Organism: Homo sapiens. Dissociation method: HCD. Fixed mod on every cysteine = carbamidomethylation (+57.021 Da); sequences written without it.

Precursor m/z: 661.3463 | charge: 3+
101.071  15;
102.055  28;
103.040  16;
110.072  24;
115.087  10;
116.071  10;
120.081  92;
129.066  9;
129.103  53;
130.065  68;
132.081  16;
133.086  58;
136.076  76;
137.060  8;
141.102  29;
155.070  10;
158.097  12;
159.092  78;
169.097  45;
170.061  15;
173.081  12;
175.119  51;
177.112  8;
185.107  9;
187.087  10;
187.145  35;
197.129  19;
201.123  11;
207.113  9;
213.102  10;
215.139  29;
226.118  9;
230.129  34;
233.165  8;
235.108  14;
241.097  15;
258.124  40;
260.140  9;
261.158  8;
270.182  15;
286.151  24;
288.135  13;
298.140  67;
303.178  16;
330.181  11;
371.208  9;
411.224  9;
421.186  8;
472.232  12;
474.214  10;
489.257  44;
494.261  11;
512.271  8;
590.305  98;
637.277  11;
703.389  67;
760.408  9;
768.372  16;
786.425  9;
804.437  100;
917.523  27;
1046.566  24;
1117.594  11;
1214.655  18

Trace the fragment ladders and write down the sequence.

The precursor appears at m/z 661.3463 with charge 3+; its neutral mass is 1981.017 Da.

In the y series, reading runs from the C-terminus and begins at water plus a proton (19.018):
y1 175.119: +156.101 = R
y2 303.178: +128.059 = Q
y3 489.257: +186.079 = W
y4 590.305: +101.048 = T
y5 703.389: +113.084 = L/I
y6 804.437: +101.048 = T
y7 917.523: +113.086 = L/I
y8 1046.566: +129.043 = E
y9 1117.594: +71.028 = A
y10 1214.655: +97.061 = P
Final y -> MH+: 767.37 = an unread stretch

b series (read from the N-terminus; start 1.007, a proton):
b2 258.124: +257.117 = possibly A + W, or E + Q (order not shown)
b3 371.208: +113.084 = L/I
b(n) 768.372: +397.164 = an unread stretch

Reading, N- to C-terminus: [257.117]L[397.164]PAELTLTWQR (unresolved stretches are given as masses). L is written for L/I.

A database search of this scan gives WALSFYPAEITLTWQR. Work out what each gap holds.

257.117: WA, 257.116 by calculation
397.164: SFY, 397.164 by calculation
Whole peptide: calculated 1981.010 Da, measured 1981.017.

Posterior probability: 99%
Annotation: 101.071: immonium Q, 102.055: immonium E, 120.081: immonium F, 136.076: immonium Y, 141.102: int. PA-CO, 159.092: immonium W, 169.097: int. PA, 175.119: y1, 187.145: int. IT-CO, 197.129: int. IT-H2O, 201.123: int. LS, 207.113: int. SF-CO, 215.139: int. IT, 230.129: a2, 235.108: int. SF, 258.124: b2, 260.140: int. TW-CO, 286.151: y2-NH3, 288.135: int. TW, 298.140: int. PAE, 303.178: y2, 371.208: b3, 411.224: int. PAEI, 472.232: y3-NH3, 489.257: y3, 512.271: int. PAEIT, 590.305: y4, 703.389: y5, 768.372: b6, 786.425: y6-H2O, 804.437: y6, 917.523: y7, 1046.566: y8, 1117.594: y9, 1214.655: y10